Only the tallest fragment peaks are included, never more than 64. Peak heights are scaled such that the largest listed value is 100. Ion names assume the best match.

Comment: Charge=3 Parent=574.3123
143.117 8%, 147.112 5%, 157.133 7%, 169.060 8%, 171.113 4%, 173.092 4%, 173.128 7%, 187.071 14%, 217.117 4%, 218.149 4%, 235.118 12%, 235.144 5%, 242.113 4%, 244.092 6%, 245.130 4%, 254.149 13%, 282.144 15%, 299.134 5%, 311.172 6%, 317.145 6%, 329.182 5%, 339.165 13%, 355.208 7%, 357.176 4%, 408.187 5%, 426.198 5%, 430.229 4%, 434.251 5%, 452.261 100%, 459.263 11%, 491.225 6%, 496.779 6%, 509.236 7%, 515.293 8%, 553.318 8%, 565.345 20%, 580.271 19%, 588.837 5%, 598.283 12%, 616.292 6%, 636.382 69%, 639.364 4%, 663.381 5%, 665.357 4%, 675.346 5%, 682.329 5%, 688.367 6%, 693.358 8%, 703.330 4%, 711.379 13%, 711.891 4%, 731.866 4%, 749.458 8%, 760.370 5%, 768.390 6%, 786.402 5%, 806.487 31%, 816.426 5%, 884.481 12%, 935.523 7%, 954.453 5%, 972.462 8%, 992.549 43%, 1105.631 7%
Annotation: 143.117 -> internal-GL-CO; 147.112 -> y1; 169.060 -> b2-H2O; 171.113 -> internal-GL; 173.092 -> internal-TA; 187.071 -> b2; 218.149 -> y2; 235.118 -> internal-PH; 244.092 -> internal-GEG; 282.144 -> b3-H2O; 317.145 -> internal-GSTA; 329.182 -> a4; 339.165 -> b4-H2O; 355.208 -> y3; 357.176 -> b4; 426.198 -> b5-H2O; 434.251 -> y4-H2O; 452.261 -> y4; 459.263 -> y9-H2O++; 496.779 -> y10++; 553.318 -> y11++; 565.345 -> y5; 588.837 -> y12++; 598.283 -> b7-H2O; 616.292 -> b7; 636.382 -> y6; 639.364 -> y13++; 749.458 -> y7; 768.390 -> b9-H2O; 786.402 -> b9; 806.487 -> y8; 935.523 -> y9; 954.453 -> b11-H2O; 972.462 -> b11; 992.549 -> y10; 1105.631 -> y11
Possible sequences: {"EGLGSTAIGEGIAIPHAK": 0.99}
Modifications: none
Theoretical neutral mass: 1719.9155 Da
Mass error: -0.3 ppm
Backbone bonds with an ion: 15 of 17
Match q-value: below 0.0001
Observed mass: 1719.915 Da

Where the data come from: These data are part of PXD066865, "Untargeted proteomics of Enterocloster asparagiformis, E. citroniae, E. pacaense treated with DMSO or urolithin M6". Study of urolithin metabolism by gut Enterocloster species. Cultures of E. asparagiformis, E. citroniae and E. pacaense were treated with urolithin M6 or DMSO vehicle, and untargeted proteomics was used to find proteins induced by the urolithin, leading to a 10-hydroxy urolithin dehydroxylase operon (uxd). Experimental condition: material: cell lysate; treatment: vehicle (DMSO); time: 4 h. Digested with trypsin. The mass spectrometer used for acquisition was Orbitrap Fusion.